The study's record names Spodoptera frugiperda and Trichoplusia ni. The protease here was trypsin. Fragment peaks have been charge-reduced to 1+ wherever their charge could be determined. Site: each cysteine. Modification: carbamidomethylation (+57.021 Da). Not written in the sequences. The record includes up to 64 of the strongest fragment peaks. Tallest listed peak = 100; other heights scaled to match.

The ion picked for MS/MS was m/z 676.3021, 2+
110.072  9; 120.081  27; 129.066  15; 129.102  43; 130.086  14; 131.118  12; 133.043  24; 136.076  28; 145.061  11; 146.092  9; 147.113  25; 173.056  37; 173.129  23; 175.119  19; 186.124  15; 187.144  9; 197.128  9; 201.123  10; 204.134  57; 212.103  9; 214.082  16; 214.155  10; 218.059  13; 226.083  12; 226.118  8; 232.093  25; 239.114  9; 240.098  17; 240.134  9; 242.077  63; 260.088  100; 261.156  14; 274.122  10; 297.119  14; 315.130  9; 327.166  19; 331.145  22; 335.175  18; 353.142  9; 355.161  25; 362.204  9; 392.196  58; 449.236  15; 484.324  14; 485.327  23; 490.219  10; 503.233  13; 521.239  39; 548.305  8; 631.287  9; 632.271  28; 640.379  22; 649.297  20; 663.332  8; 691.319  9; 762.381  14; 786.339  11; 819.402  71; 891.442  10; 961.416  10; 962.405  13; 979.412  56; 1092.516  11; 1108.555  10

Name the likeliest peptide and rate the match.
{"DGSLCGLQEGMGK": 0.99}

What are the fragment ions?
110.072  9 unknown; 120.081  27 unknown; 129.066  15 unknown; 129.102  43 y1-H2O; 130.086  14 y1-NH3; 131.118  12 unknown; 133.043  24 C(cam) immonium; 136.076  28 unknown; 145.061  11 a2; 146.092  9 unknown; 147.113  25 y1; 173.056  37 b2; 173.129  23 internal-SL-CO; 175.119  19 unknown; 186.124  15 y2-H2O; 187.144  9 unknown; 197.128  9 unknown; 201.123  10 internal-SL; 204.134  57 y2; 212.103  9 unknown; 214.082  16 unknown; 214.155  10 unknown; 218.059  13 internal-CG; 226.083  12 unknown; 226.118  8 unknown; 232.093  25 a3; 239.114  9 unknown; 240.098  17 unknown; 240.134  9 unknown; 242.077  63 b3-H2O; 260.088  100 b3; 261.156  14 unknown; 274.122  10 internal-LC; 297.119  14 internal-QEG-H2O; 315.130  9 internal-QEG; 327.166  19 unknown; 331.145  22 internal-LCG; 335.175  18 y3; 353.142  9 unknown; 355.161  25 b4-H2O; 362.204  9 unknown; 392.196  58 y4; 449.236  15 unknown; 484.324  14 unknown; 485.327  23 unknown; 490.219  10 y9²⁺; 503.233  13 y5-H2O; 521.239  39 y5; 548.305  8 unknown; 631.287  9 y6-H2O; 632.271  28 y6-NH3; 640.379  22 unknown; 649.297  20 y6; 663.332  8 unknown; 691.319  9 unknown; 762.381  14 y7; 786.339  11 unknown; 819.402  71 y8; 891.442  10 unknown; 961.416  10 y9-H2O; 962.405  13 y9-NH3; 979.412  56 unknown; 1092.516  11 y10; 1108.555  10 unknown

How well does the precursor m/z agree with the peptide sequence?
The m/z should be 676.3027 in theory, so the error is -0.8 ppm.

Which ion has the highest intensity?
The peak at m/z 260.088 is assigned to b3, which represents the first 3 residues (DGS), charge 1+.

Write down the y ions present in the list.
y1, y2, y3, y4, y5, y6, y7, y8, y9 and y10.